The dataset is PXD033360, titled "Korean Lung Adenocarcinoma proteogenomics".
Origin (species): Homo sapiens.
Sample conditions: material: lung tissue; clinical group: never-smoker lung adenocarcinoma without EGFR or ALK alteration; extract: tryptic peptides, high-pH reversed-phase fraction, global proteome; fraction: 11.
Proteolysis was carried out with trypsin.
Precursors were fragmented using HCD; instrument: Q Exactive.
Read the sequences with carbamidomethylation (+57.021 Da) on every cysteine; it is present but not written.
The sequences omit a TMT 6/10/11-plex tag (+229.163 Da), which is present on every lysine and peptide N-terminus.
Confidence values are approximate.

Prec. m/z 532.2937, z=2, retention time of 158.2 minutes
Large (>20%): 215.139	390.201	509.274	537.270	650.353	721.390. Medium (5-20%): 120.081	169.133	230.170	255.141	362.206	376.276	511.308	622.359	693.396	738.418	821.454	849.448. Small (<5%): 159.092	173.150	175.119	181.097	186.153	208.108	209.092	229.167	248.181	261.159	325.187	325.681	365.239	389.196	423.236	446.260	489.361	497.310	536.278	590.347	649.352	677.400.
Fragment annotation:
mz,ion
120.081,immonium F
215.139,y2
230.170,intact tag
261.159,FL internal
325.187,y3-H2O
362.206,a1
390.201,b1
509.274,a2
537.270,b2
622.359,a3
650.353,b3
693.396,a4
721.390,b4
821.454,a5
849.448,b5
Assignment: CFLAQPV - good, 90%
Formula: C46[13C]4H79N10[15N]O12S; Error: -0.6 ppm; Bond coverage: 5 of 6; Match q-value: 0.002; Protein's organism: Homo sapiens